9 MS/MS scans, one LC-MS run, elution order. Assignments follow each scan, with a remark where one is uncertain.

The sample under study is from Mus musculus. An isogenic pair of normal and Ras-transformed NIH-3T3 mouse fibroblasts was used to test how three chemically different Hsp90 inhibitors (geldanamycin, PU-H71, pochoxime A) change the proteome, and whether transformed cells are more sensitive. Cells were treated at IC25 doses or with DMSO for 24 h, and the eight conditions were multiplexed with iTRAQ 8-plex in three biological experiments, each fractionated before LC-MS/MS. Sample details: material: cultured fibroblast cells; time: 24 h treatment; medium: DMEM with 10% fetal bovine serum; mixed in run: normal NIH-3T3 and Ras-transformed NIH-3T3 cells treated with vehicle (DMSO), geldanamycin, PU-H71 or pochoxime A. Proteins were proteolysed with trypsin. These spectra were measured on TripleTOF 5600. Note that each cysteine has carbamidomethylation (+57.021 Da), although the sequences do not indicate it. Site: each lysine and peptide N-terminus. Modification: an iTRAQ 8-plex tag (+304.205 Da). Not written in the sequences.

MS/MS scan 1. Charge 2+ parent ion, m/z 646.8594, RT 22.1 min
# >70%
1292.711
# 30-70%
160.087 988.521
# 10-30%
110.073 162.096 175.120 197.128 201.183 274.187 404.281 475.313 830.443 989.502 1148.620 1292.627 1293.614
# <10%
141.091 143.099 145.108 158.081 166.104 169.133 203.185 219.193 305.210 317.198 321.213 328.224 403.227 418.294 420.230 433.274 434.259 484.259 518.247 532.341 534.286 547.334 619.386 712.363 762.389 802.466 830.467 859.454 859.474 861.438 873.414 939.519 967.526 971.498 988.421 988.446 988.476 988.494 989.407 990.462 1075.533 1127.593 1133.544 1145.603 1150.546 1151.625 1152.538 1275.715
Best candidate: none found

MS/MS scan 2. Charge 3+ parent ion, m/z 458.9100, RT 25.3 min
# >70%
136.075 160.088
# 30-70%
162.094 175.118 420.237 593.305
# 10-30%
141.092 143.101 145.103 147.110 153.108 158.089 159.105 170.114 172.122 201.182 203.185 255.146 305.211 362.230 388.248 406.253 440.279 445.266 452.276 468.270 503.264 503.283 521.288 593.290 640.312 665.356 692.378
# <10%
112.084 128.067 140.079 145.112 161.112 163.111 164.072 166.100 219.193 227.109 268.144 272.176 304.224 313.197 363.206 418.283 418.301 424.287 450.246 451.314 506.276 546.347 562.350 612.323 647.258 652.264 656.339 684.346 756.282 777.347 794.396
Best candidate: unknown

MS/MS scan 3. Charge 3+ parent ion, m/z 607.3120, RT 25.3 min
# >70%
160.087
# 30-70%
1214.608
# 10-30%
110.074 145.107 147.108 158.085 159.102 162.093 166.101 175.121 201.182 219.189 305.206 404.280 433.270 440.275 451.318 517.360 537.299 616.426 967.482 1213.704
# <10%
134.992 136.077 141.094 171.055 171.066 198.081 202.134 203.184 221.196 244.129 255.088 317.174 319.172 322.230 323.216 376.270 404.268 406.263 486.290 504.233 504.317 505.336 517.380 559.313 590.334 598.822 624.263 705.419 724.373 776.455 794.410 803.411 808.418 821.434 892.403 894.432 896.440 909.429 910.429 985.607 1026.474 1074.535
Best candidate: unknown

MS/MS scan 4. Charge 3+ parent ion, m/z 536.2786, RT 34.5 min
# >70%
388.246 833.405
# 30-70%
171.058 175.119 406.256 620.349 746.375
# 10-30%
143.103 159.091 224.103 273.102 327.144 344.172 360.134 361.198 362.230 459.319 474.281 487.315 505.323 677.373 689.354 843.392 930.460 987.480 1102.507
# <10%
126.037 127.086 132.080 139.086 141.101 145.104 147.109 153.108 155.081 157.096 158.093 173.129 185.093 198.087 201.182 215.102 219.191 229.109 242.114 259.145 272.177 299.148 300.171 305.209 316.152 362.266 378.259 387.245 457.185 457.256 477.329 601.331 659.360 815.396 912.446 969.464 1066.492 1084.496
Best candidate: none found

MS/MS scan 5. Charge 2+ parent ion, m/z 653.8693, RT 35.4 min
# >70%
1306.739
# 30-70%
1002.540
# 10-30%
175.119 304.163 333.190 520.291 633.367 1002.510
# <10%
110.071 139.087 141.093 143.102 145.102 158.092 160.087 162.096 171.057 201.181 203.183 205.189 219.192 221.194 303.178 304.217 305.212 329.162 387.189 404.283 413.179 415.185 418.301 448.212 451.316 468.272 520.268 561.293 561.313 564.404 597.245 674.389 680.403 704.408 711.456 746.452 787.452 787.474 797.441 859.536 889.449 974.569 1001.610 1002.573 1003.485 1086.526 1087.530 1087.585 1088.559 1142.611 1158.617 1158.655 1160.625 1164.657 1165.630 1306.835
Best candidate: unknown

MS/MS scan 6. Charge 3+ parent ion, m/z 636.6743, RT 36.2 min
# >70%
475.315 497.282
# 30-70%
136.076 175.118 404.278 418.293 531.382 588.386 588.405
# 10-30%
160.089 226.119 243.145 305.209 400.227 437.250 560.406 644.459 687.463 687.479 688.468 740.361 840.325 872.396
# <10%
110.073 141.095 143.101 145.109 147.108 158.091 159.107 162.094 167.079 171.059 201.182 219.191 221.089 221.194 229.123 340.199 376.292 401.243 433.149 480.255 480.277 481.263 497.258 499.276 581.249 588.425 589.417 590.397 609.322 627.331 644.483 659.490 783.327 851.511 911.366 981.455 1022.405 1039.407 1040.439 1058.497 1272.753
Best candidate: LLLPQQAGFGECDR
Match probability: 85%
PTMs: only the fixed ones
Order taken from the database: P4-Q5, G8-F9, G10-D13
Assignments:
- 175.118: y(1)
- 840.325: y(7)
- 911.366: y(8)
- 1039.407: y(9)
- 418.293: b(1)
- 531.382: b(2)
- 644.459: b(3)
- 1272.753: b(9)
- 158.091: y(1)-NH3
- 433.149: y(3)-NH3
- 1022.405: y(9)-NH3
- 305.209: tag ion

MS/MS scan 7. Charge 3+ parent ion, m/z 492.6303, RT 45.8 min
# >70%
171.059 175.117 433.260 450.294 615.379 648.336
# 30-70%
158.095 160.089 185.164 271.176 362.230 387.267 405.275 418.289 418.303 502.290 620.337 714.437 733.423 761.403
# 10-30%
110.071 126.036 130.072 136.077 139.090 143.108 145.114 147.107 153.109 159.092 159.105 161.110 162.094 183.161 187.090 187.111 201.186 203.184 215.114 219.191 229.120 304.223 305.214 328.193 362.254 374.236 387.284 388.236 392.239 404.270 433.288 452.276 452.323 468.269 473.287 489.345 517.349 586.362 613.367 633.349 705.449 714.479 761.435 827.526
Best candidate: unidentified

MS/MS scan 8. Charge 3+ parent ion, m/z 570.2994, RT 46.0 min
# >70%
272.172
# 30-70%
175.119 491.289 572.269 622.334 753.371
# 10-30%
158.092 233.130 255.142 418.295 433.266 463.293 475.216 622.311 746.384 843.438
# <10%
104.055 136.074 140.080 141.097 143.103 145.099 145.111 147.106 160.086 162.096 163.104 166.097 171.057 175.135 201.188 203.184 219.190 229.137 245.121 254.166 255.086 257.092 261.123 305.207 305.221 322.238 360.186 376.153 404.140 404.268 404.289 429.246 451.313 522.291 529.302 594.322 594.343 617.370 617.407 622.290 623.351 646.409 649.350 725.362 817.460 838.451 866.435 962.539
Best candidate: WMMIPPYVDPR
Match probability: 90%
PTMs: only the fixed ones
Order taken from the database: P6-D9
Assignments:
- 175.119: y(1)
- 272.172: y(2)
- 746.384: y(6)
- 843.438: y(7)
- 491.289: b(1)
- 622.334: b(2)
- 753.371: b(3)
- 158.092: y(1)-NH3
- 255.142: y(2)-NH3
- 463.293: a(1)
- 594.343: a(2)
- 233.130: internal PY-CO
- 261.123: internal PY
- 475.216: internal PYVD
- 572.269: internal PPYVD
- 104.055: imm. M
- 136.074: imm. Y

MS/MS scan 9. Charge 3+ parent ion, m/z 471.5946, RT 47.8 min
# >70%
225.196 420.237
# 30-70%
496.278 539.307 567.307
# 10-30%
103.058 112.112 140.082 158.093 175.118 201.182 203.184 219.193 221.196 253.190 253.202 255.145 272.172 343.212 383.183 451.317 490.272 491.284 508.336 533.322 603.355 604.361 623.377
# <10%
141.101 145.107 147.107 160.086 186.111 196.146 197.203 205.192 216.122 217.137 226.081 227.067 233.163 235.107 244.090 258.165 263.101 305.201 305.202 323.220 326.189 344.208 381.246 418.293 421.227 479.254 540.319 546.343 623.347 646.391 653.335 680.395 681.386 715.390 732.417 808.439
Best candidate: unidentified